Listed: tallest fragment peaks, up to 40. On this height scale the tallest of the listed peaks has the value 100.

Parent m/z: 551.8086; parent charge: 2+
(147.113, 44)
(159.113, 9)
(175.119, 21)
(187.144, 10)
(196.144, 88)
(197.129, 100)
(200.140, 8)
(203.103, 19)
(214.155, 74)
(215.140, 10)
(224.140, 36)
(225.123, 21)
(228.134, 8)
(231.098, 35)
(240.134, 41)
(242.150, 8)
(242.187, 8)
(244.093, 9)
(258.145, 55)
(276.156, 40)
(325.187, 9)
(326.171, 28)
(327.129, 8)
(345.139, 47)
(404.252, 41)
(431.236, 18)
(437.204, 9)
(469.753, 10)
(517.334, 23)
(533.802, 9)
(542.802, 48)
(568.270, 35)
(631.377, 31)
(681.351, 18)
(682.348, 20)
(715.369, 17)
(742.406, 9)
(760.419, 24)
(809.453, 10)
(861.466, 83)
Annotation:
147.113: y1 +K
276.156: y2 +E
404.252: y3 +K
517.334: y4 +L
631.377: y5 +N
760.419: y6 +E
861.466: y7 +T
431.236: y7++
242.150: b2 +QL
258.145: y2-H2O
742.406: y6-H2O
224.140: b2-H2O
225.123: b2-NH3
325.187: b3-H2O
326.171: b3-NH3
568.270: b5-H2O
681.351: b6-H2O
809.453: b7-H2O
469.753: b8-H2O++
214.155: a2
542.802: precursor-H2O++
187.144: int(LT-CO)
197.129: int(LT-H2O)
200.140: int(NL-CO)
203.103: int(TE-CO)
215.140: int(LT)
228.134: int(NL)
231.098: int(TE)
242.187: int(LK)
244.093: int(EN)
327.129: int(TEN-H2O)
345.139: int(TEN)
Best hit: QLTENLKEK (very strong, 99%)
Formula: C47H83N13O17; Monoisotopic mass: 1101.6030 Da; Precursor error: -0.3 ppm; Matched intensity: 81%; Bonds covered: 7 of 8; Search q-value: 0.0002; From protein: CD109 antigen (CD109, A0A3Q2H3X2); Protein's organism: Equus caballus; Order taken from the database: Q1-L2

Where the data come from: The sample derives from Equus caballus. Digest: trypsin. Note that fragmentation was by HCD.